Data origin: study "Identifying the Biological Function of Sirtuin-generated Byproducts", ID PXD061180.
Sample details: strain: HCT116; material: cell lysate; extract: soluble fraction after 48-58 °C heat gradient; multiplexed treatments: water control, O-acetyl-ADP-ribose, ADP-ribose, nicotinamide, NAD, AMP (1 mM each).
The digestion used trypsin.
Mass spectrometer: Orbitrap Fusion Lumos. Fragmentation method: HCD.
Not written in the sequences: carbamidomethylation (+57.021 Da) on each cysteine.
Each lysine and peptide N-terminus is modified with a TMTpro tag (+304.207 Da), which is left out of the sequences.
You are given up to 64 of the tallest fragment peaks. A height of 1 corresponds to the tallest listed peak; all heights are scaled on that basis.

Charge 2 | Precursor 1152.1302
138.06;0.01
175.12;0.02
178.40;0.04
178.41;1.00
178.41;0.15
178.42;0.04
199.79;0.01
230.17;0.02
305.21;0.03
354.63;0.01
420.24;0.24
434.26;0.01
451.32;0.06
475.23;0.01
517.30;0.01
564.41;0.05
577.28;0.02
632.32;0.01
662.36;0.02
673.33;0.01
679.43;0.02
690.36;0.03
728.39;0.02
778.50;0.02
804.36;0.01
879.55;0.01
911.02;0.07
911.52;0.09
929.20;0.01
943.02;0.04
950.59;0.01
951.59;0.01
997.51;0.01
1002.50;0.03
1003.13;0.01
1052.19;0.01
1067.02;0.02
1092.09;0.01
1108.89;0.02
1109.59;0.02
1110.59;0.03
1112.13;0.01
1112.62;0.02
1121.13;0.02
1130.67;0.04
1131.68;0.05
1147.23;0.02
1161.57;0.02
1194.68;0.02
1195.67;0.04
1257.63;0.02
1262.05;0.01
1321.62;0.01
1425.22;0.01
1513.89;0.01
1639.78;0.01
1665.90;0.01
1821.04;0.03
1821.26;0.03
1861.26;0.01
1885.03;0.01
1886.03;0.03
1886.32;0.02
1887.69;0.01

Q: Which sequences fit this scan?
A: DPPNGPNLPM[+15.9949]ATVDIK
Match probability: 0.99
Competing matches: none

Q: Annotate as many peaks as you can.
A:
- tag ion, 305.21
- b1, 420.24
- y1, 451.32
- b2, 517.30
- y2, 564.41
- y3, 679.43
- b4, 728.39
- y4, 778.50
- y5, 879.55
- y6, 950.59
- y6 isotope, 951.59
- b8, 1109.59
- b8 isotope, 1110.59
- y8-CH4SO, 1130.67
- y8-CH4SO isotope, 1131.68
- y8, 1194.68